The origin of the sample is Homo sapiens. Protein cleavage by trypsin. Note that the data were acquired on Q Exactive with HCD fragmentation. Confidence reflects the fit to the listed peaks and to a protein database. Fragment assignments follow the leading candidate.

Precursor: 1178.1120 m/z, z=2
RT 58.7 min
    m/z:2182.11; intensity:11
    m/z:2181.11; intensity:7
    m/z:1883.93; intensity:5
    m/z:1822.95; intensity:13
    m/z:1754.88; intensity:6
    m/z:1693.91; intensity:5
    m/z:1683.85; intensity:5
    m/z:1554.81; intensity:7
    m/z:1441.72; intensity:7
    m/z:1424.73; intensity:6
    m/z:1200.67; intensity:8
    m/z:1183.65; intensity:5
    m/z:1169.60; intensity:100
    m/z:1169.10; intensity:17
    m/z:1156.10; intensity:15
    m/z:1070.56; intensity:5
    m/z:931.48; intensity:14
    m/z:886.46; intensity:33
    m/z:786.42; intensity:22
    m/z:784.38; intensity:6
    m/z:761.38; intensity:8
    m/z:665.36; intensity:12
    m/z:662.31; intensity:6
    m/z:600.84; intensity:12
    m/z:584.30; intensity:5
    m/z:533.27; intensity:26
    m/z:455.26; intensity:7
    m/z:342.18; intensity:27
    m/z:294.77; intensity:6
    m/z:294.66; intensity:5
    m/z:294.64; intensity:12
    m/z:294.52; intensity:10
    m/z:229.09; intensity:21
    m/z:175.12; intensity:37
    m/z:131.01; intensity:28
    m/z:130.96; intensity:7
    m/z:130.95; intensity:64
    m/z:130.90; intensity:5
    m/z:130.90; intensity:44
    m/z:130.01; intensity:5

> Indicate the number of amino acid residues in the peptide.
It contains 20 residues.

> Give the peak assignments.
175.12 y1, 533.27 y4, 662.31 y5, 761.38 y6, 931.48 y8, 1200.67 y10, 600.84 y10(2+), 665.36 y11(2+), 786.42 y13(2+), 886.46 y15(2+), 229.09 b2, 342.18 b3, 455.26 b4, 584.30 b5, 784.38 b7, 1424.73 b12, 1693.91 b15, 1822.95 b16, 2181.11 b19, 1070.56 y9-NH3, 1183.65 y10-NH3, 1441.72 y12-NH3, 1554.81 y13-NH3, 1683.85 y14-NH3, 1754.88 y15-NH3, 1883.93 y16-NH3, 1169.10 p-H2O(2+), 1169.60 p-NH3(2+), 2182.11 b19 M+1

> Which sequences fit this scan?
NNLLQ[Deamidated]AELEELRAVVEQTER
Confidence: almost certain